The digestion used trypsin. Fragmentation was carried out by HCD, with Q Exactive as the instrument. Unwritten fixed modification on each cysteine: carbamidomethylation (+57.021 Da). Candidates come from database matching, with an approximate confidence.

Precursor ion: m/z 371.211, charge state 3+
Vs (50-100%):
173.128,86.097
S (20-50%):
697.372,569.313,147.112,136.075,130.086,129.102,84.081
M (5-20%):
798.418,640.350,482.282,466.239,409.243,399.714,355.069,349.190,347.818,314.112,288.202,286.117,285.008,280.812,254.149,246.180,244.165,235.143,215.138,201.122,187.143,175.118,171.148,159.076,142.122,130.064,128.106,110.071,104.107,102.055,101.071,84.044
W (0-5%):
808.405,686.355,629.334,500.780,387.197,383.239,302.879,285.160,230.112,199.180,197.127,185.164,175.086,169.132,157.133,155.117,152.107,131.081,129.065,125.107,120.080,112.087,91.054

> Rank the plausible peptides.
TVLTGASGHLR
Probability correct: 0.99
Runners-up: nothing close

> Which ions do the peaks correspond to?
m/z 86.097: L/I immonium
m/z 101.071: internal GA-CO
m/z 110.071: H immonium
m/z 112.087: R-NH3 immonium
m/z 129.065: internal GA
m/z 131.081: internal TG-CO
m/z 159.076: internal TG
m/z 173.128: a2
m/z 175.118: y1
m/z 187.143: internal LT-CO
m/z 197.127: internal LT-H2O
m/z 201.122: b2
m/z 215.138: internal LT
m/z 230.112: internal TGA
m/z 285.160: y5++
m/z 288.202: y2
m/z 349.190: y7++
m/z 399.714: y8++
m/z 482.282: y4
m/z 569.313: y5
m/z 640.350: y6
m/z 697.372: y7
m/z 798.418: y8

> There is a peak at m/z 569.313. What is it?
What appears at m/z 569.313 is y5, namely the last 5 residues (SGHLR), charge 1+.

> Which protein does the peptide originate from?
Complement C3 (C3, P01027), residues 75 to 85.

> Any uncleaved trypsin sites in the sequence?
Missed cleavages: none.